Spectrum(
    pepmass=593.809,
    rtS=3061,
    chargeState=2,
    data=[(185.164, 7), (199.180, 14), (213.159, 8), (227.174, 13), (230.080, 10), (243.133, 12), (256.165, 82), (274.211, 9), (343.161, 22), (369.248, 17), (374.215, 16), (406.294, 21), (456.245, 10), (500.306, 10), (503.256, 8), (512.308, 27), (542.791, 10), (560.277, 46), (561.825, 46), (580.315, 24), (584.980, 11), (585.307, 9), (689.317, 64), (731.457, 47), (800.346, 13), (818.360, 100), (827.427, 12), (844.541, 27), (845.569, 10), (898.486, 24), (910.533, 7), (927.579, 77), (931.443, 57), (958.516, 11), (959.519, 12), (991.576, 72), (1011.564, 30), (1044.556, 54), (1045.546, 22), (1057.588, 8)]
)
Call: (carb)-VLLEEGEAQR
How sure: 0.99
Alternatives: nothing close
Modified residues: carbamylation on the N-terminus
Molecular formula: C49H83N15O19
Monoisotopic mass: 1185.5990 Da
Species: Homo sapiens
Measured neutral mass: 1185.603 Da
Order taken from the database: V1-L2, A8-R10
Assigned peaks:
818.360 y7
256.165 b2
689.317 y6
931.443 y8
560.277 y5
369.248 b3
374.215 y3
800.346 y7-H2O
503.256 y4

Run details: Derived from Homo sapiens. The protease here was trypsin. Tandem mass spectra were obtained by HCD.